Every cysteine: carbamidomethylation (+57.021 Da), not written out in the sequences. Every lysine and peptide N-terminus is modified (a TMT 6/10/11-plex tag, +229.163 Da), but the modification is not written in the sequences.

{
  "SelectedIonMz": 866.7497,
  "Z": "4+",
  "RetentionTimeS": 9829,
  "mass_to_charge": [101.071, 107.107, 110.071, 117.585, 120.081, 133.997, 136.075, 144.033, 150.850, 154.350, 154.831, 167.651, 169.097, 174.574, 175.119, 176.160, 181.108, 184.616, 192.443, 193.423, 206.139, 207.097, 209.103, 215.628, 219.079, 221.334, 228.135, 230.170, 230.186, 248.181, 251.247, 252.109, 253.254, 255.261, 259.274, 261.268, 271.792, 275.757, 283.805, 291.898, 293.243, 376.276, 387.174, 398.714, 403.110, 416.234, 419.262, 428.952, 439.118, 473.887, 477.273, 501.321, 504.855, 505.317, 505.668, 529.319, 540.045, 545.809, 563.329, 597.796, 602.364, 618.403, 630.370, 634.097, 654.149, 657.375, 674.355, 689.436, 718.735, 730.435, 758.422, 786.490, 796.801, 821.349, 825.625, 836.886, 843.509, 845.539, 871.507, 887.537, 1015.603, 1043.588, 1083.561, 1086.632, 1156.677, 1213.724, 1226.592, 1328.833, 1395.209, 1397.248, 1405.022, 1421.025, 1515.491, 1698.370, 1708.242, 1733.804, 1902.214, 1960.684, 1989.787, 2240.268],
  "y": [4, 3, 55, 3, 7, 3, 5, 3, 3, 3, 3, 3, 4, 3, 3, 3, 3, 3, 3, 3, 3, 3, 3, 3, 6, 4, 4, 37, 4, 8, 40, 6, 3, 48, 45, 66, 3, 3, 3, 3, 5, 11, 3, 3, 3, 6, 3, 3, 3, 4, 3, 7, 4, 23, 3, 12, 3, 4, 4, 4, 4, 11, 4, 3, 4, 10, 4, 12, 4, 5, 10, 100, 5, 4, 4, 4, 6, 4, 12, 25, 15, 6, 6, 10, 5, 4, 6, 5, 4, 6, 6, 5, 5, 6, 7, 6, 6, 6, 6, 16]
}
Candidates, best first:
  EGIQTITALKDQLVASNHAQTPAIEK (0.99)
Elemental formula: C144[13C]12H262N37[15N]3O47
Calculated monoisotopic mass: 3462.9655 Da
Explained intensity: 42%
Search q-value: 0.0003
Protein: Spectrin alpha (MGAL_10B045158, A0A8B6D810)
Measured neutral mass: 3462.970 Da
Residues whose order the peaks leave open: E1-G2, T7-A8, K10-H18
Peak annotations: {"imm Q": 101.07, "imm H": 110.07, "intact tag": 230.17, "y(1)": 376.28, "b(2)": 416.23, "a(3)": 501.32, "y(2)": 505.32, "b(3)": 529.32, "y(3)": 618.40, "b(4)": 657.38, "y(4)": 689.44, "b(5)": 758.42, "y(5)": 786.49, "a(6)": 843.51, "b(6)": 871.51, "y(6)": 887.54, "y(7)": 1015.60, "b(8)": 1043.59, "y(8)": 1086.63, "b(9)": 1156.68}

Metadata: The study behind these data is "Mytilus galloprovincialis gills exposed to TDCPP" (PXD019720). The sample analysed here came from Mytilus galloprovincialis. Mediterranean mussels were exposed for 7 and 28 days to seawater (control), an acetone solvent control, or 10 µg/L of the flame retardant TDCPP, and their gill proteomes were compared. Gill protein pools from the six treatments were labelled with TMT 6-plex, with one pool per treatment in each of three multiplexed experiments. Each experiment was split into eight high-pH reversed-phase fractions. Recorded for this sample: run type: fraction series; material: gills; mixed conditions: control, solvent control (acetone) and TDCPP 10 µg/L at 7 and 28 days; extract: high pH reversed-phase peptide fraction; fraction: fraction 8. Digestion enzyme: trypsin. The data come from LTQ Orbitrap Elite.